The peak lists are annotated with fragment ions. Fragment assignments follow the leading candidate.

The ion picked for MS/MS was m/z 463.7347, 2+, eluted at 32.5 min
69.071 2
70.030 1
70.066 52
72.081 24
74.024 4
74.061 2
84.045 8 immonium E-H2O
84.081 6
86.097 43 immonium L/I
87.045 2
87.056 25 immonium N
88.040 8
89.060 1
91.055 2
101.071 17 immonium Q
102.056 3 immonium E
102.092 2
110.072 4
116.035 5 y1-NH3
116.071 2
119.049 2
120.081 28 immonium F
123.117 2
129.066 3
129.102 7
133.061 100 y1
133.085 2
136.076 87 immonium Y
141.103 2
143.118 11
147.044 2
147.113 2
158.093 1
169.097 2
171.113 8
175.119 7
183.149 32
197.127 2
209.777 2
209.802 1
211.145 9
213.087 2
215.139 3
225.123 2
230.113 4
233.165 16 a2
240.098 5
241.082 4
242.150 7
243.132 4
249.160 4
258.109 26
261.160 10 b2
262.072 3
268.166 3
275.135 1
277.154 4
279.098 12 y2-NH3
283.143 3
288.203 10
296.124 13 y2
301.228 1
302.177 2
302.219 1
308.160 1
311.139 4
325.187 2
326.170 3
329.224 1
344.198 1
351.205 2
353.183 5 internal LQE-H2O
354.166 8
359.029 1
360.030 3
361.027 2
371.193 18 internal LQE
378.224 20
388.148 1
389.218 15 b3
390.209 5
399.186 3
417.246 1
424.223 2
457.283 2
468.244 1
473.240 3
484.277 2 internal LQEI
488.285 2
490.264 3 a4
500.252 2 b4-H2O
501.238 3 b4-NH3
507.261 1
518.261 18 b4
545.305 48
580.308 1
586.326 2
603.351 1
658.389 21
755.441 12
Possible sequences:
1. FLQEIYN [90%]
Modifications: none | Molecular formula: C44H63N9O13 | Calculated mass: 925.4545 Da | Precursor error: +0.3 ppm | Bonds covered: 5 of 6 | Observed mass: 925.455 Da | Residues whose order the peaks leave open: F1-L2

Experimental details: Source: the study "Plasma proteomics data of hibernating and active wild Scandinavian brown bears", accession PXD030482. The material is from Ursus arctos arctos. Recorded for this sample: material: blood plasma (EDTA); extract: 50K MWCO filter permeate. The peptides come from proteins digested with trypsin. Instrument = Q Exactive HF; fragmentation = HCD.